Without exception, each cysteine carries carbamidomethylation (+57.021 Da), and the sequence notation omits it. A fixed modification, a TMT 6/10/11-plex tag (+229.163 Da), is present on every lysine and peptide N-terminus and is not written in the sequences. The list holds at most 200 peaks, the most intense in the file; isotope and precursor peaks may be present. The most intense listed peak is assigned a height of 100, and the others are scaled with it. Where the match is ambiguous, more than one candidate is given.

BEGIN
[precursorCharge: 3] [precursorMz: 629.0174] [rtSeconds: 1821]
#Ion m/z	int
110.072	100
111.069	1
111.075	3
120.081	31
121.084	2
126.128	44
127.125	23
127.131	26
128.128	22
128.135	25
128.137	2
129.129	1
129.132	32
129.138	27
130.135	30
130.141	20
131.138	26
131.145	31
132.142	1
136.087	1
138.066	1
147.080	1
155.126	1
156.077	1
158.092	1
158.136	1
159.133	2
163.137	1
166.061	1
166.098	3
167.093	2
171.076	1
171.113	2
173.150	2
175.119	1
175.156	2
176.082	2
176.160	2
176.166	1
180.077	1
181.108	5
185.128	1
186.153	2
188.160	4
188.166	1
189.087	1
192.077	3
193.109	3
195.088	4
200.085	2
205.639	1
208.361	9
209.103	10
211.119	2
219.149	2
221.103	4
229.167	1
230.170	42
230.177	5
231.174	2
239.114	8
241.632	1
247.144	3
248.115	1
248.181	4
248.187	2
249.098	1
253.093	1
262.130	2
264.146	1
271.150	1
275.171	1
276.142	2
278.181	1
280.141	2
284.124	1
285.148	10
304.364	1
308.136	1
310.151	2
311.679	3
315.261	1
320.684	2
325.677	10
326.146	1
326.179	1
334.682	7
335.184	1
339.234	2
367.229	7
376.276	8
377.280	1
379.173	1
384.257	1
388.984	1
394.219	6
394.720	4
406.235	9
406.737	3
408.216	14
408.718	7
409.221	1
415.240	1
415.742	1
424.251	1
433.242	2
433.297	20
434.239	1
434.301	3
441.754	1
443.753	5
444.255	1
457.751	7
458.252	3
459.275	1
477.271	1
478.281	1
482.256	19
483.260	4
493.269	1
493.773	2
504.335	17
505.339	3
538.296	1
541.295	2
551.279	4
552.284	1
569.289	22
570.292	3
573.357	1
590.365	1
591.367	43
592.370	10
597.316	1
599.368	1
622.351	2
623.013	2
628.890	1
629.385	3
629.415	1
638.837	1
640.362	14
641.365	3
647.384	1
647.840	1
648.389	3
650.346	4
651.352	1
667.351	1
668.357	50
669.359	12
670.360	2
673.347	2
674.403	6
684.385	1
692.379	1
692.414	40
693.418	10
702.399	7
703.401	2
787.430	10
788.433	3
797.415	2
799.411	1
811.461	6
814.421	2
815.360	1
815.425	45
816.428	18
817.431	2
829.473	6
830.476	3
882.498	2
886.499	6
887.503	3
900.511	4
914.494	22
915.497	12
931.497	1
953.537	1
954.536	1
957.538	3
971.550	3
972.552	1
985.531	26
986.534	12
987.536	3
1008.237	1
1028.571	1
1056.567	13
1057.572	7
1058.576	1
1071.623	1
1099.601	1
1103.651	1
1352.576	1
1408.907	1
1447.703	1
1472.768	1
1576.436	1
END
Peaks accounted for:
* 376.276 = y1
* 433.297 = y2
* 504.335 = y3
* 591.367 = y4
* 692.414 = y5
* 829.473 = y6
* 415.240 = y6++
* 900.511 = y7
* 971.550 = y8
* 702.399 = y12++
* 367.229 = b1
* 482.256 = b2
* 241.632 = b2++
* 569.289 = b3
* 285.148 = b3++
* 668.357 = b4
* 334.682 = b4++
* 815.425 = b5
* 408.216 = b5++
* 914.494 = b6
* 457.751 = b6++
* 985.531 = b7
* 493.269 = b7++
* 1056.567 = b8
* 597.316 = b9++
* 647.840 = b10++
* 573.357 = y4-H2O
* 674.403 = y5-H2O
* 811.461 = y6-H2O
* 406.235 = y6-H2O++
* 882.498 = y7-H2O
* 441.754 = y7-H2O++
* 953.537 = y8-H2O
* 477.271 = y8-H2O++
* 551.279 = b3-H2O
* 276.142 = b3-H2O++
* 650.346 = b4-H2O
* 325.677 = b4-H2O++
* 797.415 = b5-H2O
* 638.837 = b10-H2O++
* 339.234 = a1
* 541.295 = a3
* 640.362 = a4
* 787.430 = a5
* 886.499 = a6
* 957.538 = a7
* 1028.571 = a8
* 623.013 = parent-H2O+++
* 171.076 = internal TS-H2O
* 171.113 = internal VA
* 181.108 = internal AH-CO
* 189.087 = internal TS
* 209.103 = internal AH
* 211.119 = internal HT-CO
* 219.149 = internal VF-CO
* 221.103 = internal HT-H2O
* 239.114 = internal HT
* 247.144 = internal VF
* 280.141 = internal AAH
* 308.136 = internal HTS-H2O
* 310.151 = internal AHT
* 326.146 = internal HTS
* 433.242 = internal SVFV
* 110.072 = imm(H)
* 120.081 = imm(F)
* 230.170 = cleaved tag
* 126.128 = tag reporter
* 127.125 = tag reporter
* 127.131 = tag reporter
* 128.128 = tag reporter
* 128.135 = tag reporter
* 128.137 = tag reporter
* 129.129 = tag reporter
* 129.132 = tag reporter
* 129.138 = tag reporter
* 130.135 = tag reporter
* 130.141 = tag reporter
* 131.138 = tag reporter
* 131.145 = tag reporter
* 111.075 = imm(H) iso1
* 121.084 = imm(F) iso1
* 132.142 = tag reporter iso1
* 231.174 = cleaved tag iso1
* 326.179 = b4-H2O++ iso1
* 335.184 = b4++ iso1
* 377.280 = y1 iso1
* 406.737 = y6-H2O++ iso1
* 408.718 = b5++ iso1
* 409.221 = b5++ iso2
* 415.742 = y6++ iso1
* 434.301 = y2 iso1
* 458.252 = b6++ iso1
* 483.260 = b2 iso1
* 505.339 = y3 iso1
* 552.284 = b3-H2O iso1
* 570.292 = b3 iso1
* 592.370 = y4 iso1
* 641.365 = a4 iso1
* 651.352 = b4-H2O iso1
* 669.359 = b4 iso1
* 670.360 = b4 iso2
* 693.418 = y5 iso1
* 788.433 = a5 iso1
* 816.428 = b5 iso1
* 817.431 = b5 iso2
* 830.476 = y6 iso1
* 887.503 = a6 iso1
* 915.497 = b6 iso1
* 954.536 = y8-H2O iso1
* 972.552 = y8 iso1
* 986.534 = b7 iso1
* 987.536 = b7 iso2
* 1057.572 = b8 iso1
* 1058.576 = b8 iso2
Top candidate: HDSVFVAAHTSAGK
Reliability: firm, 99%
PTMs: only the fixed ones | Formula: C78[13C]8H135N21[15N]2O24 | Calculated mass: 1884.0259 Da | Precursor error: +2.3 ppm | From protein: Superkiller complex protein 2 (SKIC2, Q15477) | Residues: 325-338 | Organism: Homo sapiens | Observed mass: 1884.030 Da | Stretches of unproven order: none

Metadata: The specimen is from Homo sapiens. Sample conditions: run type: fraction series; material: cells; fraction: 8. enzyme=trypsin. MS2 spectra: HCD, acquired on Q Exactive HF.